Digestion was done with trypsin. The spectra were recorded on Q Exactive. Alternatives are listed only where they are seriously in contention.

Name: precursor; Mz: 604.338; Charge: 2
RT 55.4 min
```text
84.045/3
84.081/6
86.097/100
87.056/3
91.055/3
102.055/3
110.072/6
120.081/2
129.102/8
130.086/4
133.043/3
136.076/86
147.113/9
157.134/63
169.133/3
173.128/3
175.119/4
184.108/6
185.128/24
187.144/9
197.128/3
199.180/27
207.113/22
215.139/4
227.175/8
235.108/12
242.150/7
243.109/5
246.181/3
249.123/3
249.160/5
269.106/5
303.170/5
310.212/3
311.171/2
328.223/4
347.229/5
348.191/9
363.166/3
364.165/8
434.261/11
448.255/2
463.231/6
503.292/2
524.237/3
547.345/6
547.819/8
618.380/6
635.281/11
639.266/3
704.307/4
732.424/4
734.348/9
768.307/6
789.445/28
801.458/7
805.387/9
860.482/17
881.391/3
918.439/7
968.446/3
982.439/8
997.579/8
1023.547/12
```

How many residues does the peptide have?
Number of residues: 12.

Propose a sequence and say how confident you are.
AIYAGNALSTVK, 99%

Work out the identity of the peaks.
84.08	imm(K-NH3)
86.10	imm(L/I)
87.06	imm(N)
129.10	y1-H2O
130.09	y1-NH3
136.08	imm(Y)
147.11	y1
157.13	a2
185.13	b2
207.11	int YA-CO
235.11	int YA
243.11	int AGN
246.18	y2
347.23	y3
348.19	b3
434.26	y4
547.35	y5
618.38	y6
732.42	y7
789.45	y8
860.48	y9
1023.55	y10

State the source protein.
Electron transfer flavoprotein subunit alpha (etfa, A0A8C4FC33), residues 148 to 159.